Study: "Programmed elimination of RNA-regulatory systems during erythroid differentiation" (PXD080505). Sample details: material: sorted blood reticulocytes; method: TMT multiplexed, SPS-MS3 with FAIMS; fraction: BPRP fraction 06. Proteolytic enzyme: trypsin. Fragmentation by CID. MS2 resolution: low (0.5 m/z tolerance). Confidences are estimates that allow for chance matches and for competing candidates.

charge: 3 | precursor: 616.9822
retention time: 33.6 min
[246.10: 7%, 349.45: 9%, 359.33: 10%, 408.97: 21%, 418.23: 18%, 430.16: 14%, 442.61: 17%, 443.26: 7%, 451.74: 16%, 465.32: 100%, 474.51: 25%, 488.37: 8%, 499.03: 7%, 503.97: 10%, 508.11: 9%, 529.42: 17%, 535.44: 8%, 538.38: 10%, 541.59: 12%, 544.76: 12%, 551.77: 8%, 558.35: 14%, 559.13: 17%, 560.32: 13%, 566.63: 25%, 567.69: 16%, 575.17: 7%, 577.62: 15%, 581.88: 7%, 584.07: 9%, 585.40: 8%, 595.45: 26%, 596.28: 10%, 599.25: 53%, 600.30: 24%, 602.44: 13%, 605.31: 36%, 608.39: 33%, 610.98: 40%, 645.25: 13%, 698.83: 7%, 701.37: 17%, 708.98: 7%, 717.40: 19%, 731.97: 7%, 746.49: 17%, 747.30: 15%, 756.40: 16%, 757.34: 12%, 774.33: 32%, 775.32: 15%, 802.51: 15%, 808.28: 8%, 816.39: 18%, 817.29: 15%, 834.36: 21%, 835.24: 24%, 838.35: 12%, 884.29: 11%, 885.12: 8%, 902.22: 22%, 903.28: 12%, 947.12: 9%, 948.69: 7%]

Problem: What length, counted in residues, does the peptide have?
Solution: A total of 15 residues.

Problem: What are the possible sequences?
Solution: (+229.16)-EEMQSLQGGTEAIAR, 99%

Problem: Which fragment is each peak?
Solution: 246.10 (y2) | 430.16 (y4) | 451.74 (y9(2+)) | 488.37 (b2) | 538.38 (b7(2+)) | 551.77 (y11(2+)) | 559.13 (y5) | 566.63 (b8(2+)) | 595.45 (b9(2+)) | 610.98 (precursor-18(3+)) | 717.40 (y7) | 774.33 (y8) | 775.32 (y8 13C) | 802.51 (b13(2+)) | 816.39 (b5-18) | 834.36 (b5) | 902.22 (y9) | 903.28 (y9 13C)